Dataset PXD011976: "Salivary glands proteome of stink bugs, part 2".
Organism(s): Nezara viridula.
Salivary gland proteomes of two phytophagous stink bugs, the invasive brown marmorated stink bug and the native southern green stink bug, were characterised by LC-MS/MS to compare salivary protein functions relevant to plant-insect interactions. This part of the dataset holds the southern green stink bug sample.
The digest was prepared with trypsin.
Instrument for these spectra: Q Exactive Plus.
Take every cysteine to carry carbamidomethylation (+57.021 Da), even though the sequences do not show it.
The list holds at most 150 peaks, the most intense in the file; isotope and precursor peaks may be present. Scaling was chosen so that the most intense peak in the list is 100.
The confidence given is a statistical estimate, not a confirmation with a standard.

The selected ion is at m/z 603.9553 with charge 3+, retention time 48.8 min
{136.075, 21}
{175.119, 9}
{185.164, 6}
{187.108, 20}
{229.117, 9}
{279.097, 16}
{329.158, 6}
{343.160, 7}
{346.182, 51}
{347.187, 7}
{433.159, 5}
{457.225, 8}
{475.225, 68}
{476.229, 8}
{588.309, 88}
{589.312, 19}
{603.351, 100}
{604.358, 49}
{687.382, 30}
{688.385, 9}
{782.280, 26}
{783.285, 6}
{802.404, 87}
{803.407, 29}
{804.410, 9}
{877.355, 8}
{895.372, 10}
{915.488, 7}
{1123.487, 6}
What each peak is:
m/z 175.119: y1 +R
m/z 346.182: y3 +GN
m/z 475.225: y4 +E
m/z 588.309: y5 +I
m/z 687.382: y6 +V
m/z 802.404: y7 +D
m/z 915.488: y8 +I
m/z 279.097: b2 +YD
m/z 782.280: b7
m/z 895.372: b8 +L
m/z 1123.487: b10 +ID
m/z 329.158: y3-NH3
m/z 877.355: b8-H2O
m/z 229.117: int DL
m/z 433.159: int TTDD
m/z 457.225: int DDLI
m/z 136.075: imm Y
m/z 347.187: y3+i
m/z 476.229: y4+i
m/z 589.312: y5+i
m/z 688.385: y6+i
m/z 783.285: b7+i
m/z 803.407: y7+i
m/z 804.410: y7+2i
Likeliest peptide: YDATTDDLIDVIEGNR (99%)
Mods: none
Elemental formula: C76H120N20O31
Calculated mass: 1808.8428 Da
Mass error: +0.7 ppm
Bond coverage: 9 of 15
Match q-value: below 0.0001
Organism: Nezara viridula
Order taken from the database: Y1-D2, A3-D7, G14-N15